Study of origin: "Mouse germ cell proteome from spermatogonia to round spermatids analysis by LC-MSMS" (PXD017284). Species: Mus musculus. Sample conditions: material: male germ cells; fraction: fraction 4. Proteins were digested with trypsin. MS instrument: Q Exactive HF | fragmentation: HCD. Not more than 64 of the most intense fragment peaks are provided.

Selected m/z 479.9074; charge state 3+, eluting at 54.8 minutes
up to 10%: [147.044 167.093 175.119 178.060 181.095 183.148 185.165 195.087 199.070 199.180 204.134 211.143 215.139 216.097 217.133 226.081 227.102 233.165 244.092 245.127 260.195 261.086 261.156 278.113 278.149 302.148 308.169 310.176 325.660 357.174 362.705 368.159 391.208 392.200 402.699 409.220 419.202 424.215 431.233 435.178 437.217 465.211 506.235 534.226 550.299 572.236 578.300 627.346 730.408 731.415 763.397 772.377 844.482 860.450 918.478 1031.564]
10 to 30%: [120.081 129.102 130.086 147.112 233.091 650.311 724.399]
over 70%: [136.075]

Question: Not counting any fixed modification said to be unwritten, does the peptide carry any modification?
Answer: No.

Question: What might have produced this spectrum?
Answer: YNELGHPFGYLK [near certain, 99%]

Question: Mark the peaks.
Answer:
- immonium Y, 136.075
- y6, 724.399
- y1-H2O, 129.102
- y1, 147.112
- y1-NH3, 130.086
- immonium F, 120.081
- GH internal, 195.087
- GH-CO internal, 167.093
- NE internal, 244.092
- PFGY internal, 465.211
- y2, 260.195
- b2, 278.113
- PFG internal, 302.148
- y5, 627.346
- y8, 918.478
- NE-CO internal, 216.097
- b2-NH3, 261.086
- NE-H2O internal, 226.081
- PF-CO internal, 217.133
- PF internal, 245.127
- LGH internal, 308.169
- y7++, 431.233
- y9, 1031.564
- y6++, 362.705
- NEL internal, 357.174
- FGY internal, 368.159

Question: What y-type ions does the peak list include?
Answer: y1, y2, y5, y6, y7, y8 and y9.

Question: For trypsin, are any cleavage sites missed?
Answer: There are none.

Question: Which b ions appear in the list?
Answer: b2.